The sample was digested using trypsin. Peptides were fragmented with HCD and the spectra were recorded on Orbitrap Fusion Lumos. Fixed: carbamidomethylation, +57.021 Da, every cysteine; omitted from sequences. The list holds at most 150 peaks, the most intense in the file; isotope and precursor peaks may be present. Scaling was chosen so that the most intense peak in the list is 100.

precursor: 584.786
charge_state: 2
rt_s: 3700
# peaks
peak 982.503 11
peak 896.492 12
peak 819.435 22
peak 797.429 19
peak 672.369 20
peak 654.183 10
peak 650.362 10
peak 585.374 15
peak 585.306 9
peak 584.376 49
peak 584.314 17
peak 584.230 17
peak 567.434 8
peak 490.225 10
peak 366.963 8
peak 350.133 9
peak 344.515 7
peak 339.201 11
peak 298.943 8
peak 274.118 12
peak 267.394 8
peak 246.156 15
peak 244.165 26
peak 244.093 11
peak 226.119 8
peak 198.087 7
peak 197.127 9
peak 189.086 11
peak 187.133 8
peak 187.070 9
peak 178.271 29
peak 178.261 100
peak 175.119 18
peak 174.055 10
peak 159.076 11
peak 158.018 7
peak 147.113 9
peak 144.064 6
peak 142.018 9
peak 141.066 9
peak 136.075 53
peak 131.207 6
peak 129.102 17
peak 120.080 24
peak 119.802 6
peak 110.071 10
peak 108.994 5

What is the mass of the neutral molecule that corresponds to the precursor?
Neutral mass = 2 × (m/z − 1.00728) = 1167.557 Da.

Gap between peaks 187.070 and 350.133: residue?
The difference is 163.063, which corresponds to tyrosine (Y), residue mass 163.063.

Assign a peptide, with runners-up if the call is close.
GEYFWLEPK
Certainty: 0.99

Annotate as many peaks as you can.
imm F 120.08
y1-H2O+ 129.10
imm Y 136.08
y1+ 147.11
a2+ 159.08
b2+ 187.07
y2+ 244.17
b3+ 350.13
y5+ 672.37
y6+ 819.44
y7+ 982.50

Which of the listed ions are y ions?
y1, y2, y5, y6 and y7.